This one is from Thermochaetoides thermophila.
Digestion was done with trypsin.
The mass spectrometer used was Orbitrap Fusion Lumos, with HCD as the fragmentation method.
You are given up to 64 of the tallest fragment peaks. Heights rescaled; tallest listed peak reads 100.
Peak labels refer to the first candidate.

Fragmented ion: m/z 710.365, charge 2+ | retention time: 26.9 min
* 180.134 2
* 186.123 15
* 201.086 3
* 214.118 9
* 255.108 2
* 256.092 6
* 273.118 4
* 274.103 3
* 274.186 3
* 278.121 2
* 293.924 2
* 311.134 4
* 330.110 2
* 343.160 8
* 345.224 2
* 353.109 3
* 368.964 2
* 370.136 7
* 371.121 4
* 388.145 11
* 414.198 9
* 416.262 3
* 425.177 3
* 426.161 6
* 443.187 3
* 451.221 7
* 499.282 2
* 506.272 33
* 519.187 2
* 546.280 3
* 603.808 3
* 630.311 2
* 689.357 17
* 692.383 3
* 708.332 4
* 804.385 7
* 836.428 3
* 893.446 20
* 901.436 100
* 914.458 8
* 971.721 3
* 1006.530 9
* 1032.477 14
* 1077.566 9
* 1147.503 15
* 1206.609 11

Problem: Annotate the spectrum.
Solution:
| m/z | ion |
|---|---|
| 506.272 | y4 |
| 893.446 | y8 |
| 186.123 | a2 |
| 1206.609 | y11 |
| 214.118 | b2 |
| 1077.566 | y10 |
| 1006.530 | y9 |
| 414.198 | b4 |
| 914.458 | b9 |
| 343.160 | b3 |
| 708.332 | y6 |
| 603.808 | y11++ |
| 836.428 | y7 |

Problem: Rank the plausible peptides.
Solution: NVEALGKSDPYAR
Certainty: very high, 99%